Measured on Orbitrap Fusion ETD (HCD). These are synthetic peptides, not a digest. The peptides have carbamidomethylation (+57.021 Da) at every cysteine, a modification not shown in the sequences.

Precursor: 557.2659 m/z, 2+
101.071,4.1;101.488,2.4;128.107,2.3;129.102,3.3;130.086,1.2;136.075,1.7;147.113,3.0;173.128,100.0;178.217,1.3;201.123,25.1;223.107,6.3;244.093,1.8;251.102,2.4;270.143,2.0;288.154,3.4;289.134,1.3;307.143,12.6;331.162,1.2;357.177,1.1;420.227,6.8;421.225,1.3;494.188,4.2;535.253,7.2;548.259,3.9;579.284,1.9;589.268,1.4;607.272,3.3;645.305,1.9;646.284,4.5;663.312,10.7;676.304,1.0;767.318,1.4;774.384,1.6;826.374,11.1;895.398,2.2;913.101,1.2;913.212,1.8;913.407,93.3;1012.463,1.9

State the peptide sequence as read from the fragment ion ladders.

The precursor m/z of 557.2659 at charge 2+ translates to a neutral mass of 1112.517 Da.

The y ladder begins at 19.018 (water plus a proton) and is read from the C-terminus:
y1 147.113: +128.095 = K
y2 307.143: +160.030 = C(+57.02)
y3 420.227: +113.084 = L/I
y4 535.253: +115.026 = D
y5 663.312: +128.059 = Q
y6 826.374: +163.062 = Y
y7 913.407: +87.033 = S
Interval from the last y ion to the full peptide (MH+): 200.12 = a gap that may be L/I + S, or T + V (this step gives no order)

Series: b; read from: N-terminus; start: a proton (1.007):
b2 201.123: +200.116 = a gap that may be L/I + S, or T + V (this step gives no order)
b3 288.154: +87.031 = S

Together the steps give (200.116 Da)SYQDLCK, with each open stretch written as its mass. L is written for L/I.

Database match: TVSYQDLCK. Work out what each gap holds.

The gap of 200.116 is TV, calculated 200.116.
Total: 1112.517 Da calculated, 1112.517 Da from the precursor.

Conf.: high
Explained peaks:
m/z 101.071: immonium Q
m/z 129.102: y1-H2O
m/z 130.086: y1-NH3
m/z 136.075: immonium Y
m/z 147.113: y1
m/z 173.128: a2
m/z 201.123: b2
m/z 223.107: int. SY-CO
m/z 244.093: int. QD
m/z 251.102: int. SY
m/z 270.143: b3-H2O
m/z 288.154: b3
m/z 289.134: y2-H2O
m/z 307.143: y2
m/z 357.177: int. QDL
m/z 420.227: y3
m/z 421.225: y3 isotope
m/z 494.188: int. SYQD
m/z 535.253: y4
m/z 548.259: precursor-H2O²⁺
m/z 645.305: y5-H2O
m/z 646.284: y5-NH3
m/z 663.312: y5
m/z 826.374: y6
m/z 895.398: y7-H2O
m/z 913.407: y7